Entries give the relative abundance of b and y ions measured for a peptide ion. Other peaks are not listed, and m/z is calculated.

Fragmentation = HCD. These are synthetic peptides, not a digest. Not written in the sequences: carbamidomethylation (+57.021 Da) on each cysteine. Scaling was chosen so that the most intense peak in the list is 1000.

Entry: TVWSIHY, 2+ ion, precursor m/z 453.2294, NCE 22
{182.081, 6} y1
{201.123, 342} b2
{319.140, 94} y2
{353.171, 60} y5²⁺
{362.692, 3} b6²⁺
{387.203, 12} b3
{402.706, 20} y6²⁺
{432.224, 26} y3
{474.235, 1} b4
{519.256, 84} y4
{705.336, 1000} y5
{724.378, 2} b6
{804.404, 14} y6

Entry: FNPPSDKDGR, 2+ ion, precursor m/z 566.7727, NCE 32
{175.119, 10} y1
{232.140, 117} y2
{262.119, 131} b2
{339.164, 7} y6²⁺
{347.167, 17} y3
{359.171, 5} b3
{387.691, 134} y7²⁺
{436.217, 1000} y8²⁺
{456.224, 2} b4
{475.262, 36} y4
{493.239, 34} y9²⁺
{543.256, 5} b5
{590.289, 9} y5
{677.321, 31} y6
{774.374, 176} y7
{871.427, 219} y8
{901.405, 6} b8

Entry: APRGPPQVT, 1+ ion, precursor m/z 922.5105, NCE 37
{169.097, 93} b2
{325.198, 686} b3
{382.220, 357} b4
{444.245, 286} y4
{541.298, 1000} y5
{576.325, 215} b6
{598.320, 148} y6
{704.384, 355} b7
{754.421, 281} y7
{803.452, 285} b8

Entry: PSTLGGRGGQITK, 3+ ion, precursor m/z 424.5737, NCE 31
{147.113, 339} y1
{185.092, 112} b2
{248.160, 201} y2
{286.140, 40} b3
{361.245, 26} y3
{392.209, 12} b9²⁺
{399.224, 21} b4
{437.249, 164} y9²⁺
{456.238, 151} b10²⁺
{456.245, 151} b5
{493.791, 181} y10²⁺
{512.780, 17} b11²⁺
{544.315, 427} y11²⁺
{563.304, 24} b12²⁺
{587.831, 1000} y12²⁺
{873.490, 78} y9
{911.469, 41} b10
{986.574, 21} y10

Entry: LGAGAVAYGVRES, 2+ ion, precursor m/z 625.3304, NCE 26
{171.113, 190} b2
{235.092, 12} y2
{242.150, 107} b3
{299.171, 126} b4
{355.677, 3} y6²⁺
{370.208, 354} b5
{391.194, 159} y3
{391.196, 159} y7²⁺
{440.730, 12} y8²⁺
{469.277, 290} b6
{476.248, 13} y9²⁺
{490.262, 58} y4
{504.759, 6} y10²⁺
{508.288, 43} b11²⁺
{540.314, 120} b7
{547.283, 426} y5
{568.788, 38} y12²⁺
{572.809, 48} b12²⁺
{703.377, 66} b8
{710.347, 521} y6
{760.399, 20} b9
{781.384, 1000} y7
{859.467, 24} b10
{880.452, 509} y8
{951.489, 105} y9
{1008.511, 174} y10
{1015.568, 18} b11
{1079.548, 55} y11
{1136.569, 80} y12

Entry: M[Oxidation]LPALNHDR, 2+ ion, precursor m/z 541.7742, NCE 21
{175.119, 42} y1
{261.127, 357} b2
{290.146, 12} y2
{358.180, 17} b3
{411.714, 750} y7²⁺
{427.205, 23} y3
{429.217, 23} b4
{468.257, 19} y8²⁺
{654.332, 45} y5
{656.344, 4} b6
{725.369, 25} y6
{793.403, 6} b7
{822.422, 1000} y7
{908.429, 33} b8
{935.506, 20} y8

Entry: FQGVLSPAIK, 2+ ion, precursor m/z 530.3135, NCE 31
{147.113, 161} y1
{260.197, 76} y2
{276.134, 415} b2
{333.156, 149} b3
{428.287, 230} y4
{432.224, 39} b4
{456.779, 42} y9²⁺
{515.319, 135} y5
{628.403, 310} y6
{727.471, 70} y7
{784.493, 1000} y8

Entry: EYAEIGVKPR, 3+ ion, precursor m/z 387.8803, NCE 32
{136.589, 2} y2²⁺
{175.119, 78} y1
{200.637, 24} y3²⁺
{250.171, 31} y4²⁺
{272.172, 254} y2
{278.682, 332} y5²⁺
{293.113, 5} b2
{335.224, 489} y6²⁺
{364.150, 23} b3
{399.745, 110} y7²⁺
{400.267, 312} y3
{435.264, 300} y8²⁺
{499.335, 130} y4
{516.795, 9} y9²⁺
{556.357, 1000} y5
{669.441, 349} y6
{798.483, 46} y7
{869.520, 9} y8

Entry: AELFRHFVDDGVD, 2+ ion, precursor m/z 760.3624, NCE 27
{134.045, 29} y1
{201.087, 74} b2
{233.113, 39} y2
{314.171, 38} b3
{451.238, 103} b7²⁺
{500.772, 91} b8²⁺
{520.189, 21} y5
{558.285, 159} b9²⁺
{615.799, 391} b10²⁺
{617.341, 56} b5
{619.257, 21} y6
{644.309, 1000} b11²⁺
{660.323, 79} y11²⁺
{693.844, 455} b12²⁺
{724.844, 17} y12²⁺
{754.399, 107} b6
{901.468, 90} b7
{903.384, 24} y8
{1000.536, 137} b8
{1059.485, 28} y9
{1115.563, 51} b9
{1206.554, 33} y10
{1230.590, 19} b10
{1287.612, 74} b11
{1319.638, 21} y11